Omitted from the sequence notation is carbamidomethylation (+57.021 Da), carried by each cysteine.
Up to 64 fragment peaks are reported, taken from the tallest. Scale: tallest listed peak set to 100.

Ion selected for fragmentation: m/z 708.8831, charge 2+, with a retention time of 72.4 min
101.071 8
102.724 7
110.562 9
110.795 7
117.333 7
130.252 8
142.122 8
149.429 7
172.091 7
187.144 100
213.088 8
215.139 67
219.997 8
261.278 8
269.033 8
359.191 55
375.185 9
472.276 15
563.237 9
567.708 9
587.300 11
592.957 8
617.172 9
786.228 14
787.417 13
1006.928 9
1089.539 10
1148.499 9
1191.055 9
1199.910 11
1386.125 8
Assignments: {"y3 +PDK": 359.191, "y4 +I": 472.276, "y5 +D": 587.300, "y7 +TV": 787.417, "y10 +SSQ": 1089.539, "b2 +TI": 215.139, "a2": 187.144, "internal-PD": 213.088, "Q immonium": 101.071}
Putative peptide: TILSSQTVDIPDK, probability 99%
Calculated monoisotopic mass: 1415.7508 Da
Share of listed intensity explained: 60%
Cleavages seen: 6 of 12
Organism: Sparus aurata
Observed mass: 1415.752 Da
Stretches of unproven order: T1-I2, S4-Q6, T7-V8, P11-K13

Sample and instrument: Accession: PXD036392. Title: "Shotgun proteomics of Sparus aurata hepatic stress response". Taxonomy: Sparus aurata. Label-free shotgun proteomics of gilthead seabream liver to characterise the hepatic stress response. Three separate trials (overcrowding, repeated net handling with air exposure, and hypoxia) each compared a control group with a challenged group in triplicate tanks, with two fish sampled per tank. The sample: material: liver; trial: net handling; time: 45 days. Peptides were produced with trypsin as the protease. MS/MS acquired on Q Exactive.